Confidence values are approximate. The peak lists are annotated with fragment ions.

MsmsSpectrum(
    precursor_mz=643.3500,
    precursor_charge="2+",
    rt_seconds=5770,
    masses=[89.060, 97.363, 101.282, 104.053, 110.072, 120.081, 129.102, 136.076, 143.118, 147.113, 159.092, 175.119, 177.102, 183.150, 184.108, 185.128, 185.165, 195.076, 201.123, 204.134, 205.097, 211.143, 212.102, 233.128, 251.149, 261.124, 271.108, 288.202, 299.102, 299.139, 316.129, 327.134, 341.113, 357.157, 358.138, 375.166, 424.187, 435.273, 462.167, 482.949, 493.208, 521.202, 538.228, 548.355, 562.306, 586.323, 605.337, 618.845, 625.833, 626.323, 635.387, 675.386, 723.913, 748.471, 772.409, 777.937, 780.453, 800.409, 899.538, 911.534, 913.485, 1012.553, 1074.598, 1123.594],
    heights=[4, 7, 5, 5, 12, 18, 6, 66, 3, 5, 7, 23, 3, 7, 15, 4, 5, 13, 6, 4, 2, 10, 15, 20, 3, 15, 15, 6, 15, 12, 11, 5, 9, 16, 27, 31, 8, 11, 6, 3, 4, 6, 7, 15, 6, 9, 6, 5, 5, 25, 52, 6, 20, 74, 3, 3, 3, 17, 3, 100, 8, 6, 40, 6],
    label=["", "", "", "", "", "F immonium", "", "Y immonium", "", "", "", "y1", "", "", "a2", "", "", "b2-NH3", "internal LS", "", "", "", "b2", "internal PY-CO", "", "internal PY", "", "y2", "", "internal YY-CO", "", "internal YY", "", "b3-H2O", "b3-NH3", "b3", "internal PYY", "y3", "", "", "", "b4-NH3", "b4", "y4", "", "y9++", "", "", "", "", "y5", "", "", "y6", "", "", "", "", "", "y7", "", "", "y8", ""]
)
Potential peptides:
1. NPYYLSLFLR (confidence 99%)
Theoretical neutral mass: 1284.6867 Da
Share of listed intensity explained: 69%
Backbone bonds with an ion: 9 of 9
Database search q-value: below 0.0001
Observed mass: 1284.685 Da
Residues whose order the peaks leave open: none

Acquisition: This sample is of Paracoccus denitrificans SD1 origin. Recorded for this sample: material: cells. Enzyme: trypsin. Acquired on Orbitrap Exploris 480 with HCD.